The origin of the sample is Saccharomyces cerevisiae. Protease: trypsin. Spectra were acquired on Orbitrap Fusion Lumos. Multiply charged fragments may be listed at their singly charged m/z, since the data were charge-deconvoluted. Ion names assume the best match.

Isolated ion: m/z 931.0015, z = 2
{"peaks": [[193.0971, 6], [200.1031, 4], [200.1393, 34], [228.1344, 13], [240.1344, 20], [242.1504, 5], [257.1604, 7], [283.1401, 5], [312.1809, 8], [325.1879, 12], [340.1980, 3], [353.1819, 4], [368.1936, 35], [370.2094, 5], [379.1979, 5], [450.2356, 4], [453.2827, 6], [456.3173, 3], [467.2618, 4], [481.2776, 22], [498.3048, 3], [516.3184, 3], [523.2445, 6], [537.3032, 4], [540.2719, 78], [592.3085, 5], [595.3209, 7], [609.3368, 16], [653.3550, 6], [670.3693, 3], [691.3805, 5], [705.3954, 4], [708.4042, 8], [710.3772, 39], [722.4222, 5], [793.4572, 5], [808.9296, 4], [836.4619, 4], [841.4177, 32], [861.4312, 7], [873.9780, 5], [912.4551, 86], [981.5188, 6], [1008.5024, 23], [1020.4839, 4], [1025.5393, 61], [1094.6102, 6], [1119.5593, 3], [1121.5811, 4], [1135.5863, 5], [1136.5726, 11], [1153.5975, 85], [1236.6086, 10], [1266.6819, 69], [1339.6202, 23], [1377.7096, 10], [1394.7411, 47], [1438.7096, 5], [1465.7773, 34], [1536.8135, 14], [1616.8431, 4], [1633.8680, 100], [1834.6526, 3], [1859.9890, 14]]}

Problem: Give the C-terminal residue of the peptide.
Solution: The residue is arginine (R).

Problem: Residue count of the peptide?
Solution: It contains 17 residues.

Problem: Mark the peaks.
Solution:
312.18,y_2
540.27,y_4
653.36,y_5
710.38,y_6
841.42,y_7
912.46,y_8
1025.54,y_9
1153.60,y_10
1266.68,y_11
1394.74,y_12
1465.78,y_13
1536.81,y_14
1633.87,y_15
873.98,y_16^2
228.13,b_2
325.19,b_3
467.26,b_5
595.32,b_6
708.40,b_7
836.46,b_8
523.24,y_4-NH3
1136.57,y_10-NH3
1377.71,y_12-NH3
1616.84,y_15-NH3
808.93,y_15-NH3^2
379.20,b_4-NH3
450.24,b_5-NH3
691.38,b_7-NH3
200.14,a_2
200.10,AQ internal
240.13,PAA internal
242.15,QL internal
368.19,PAAQ internal
370.21,QLQ internal
481.28,PAAQL internal
609.34,PAAQLQ internal

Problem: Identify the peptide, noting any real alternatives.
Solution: NLPAAQLQIAMGIPMHR (almost certain)

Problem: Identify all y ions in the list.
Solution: y2, y4, y5, y6, y7, y8, y9, y10, y11, y12, y13, y14, y15 and y16.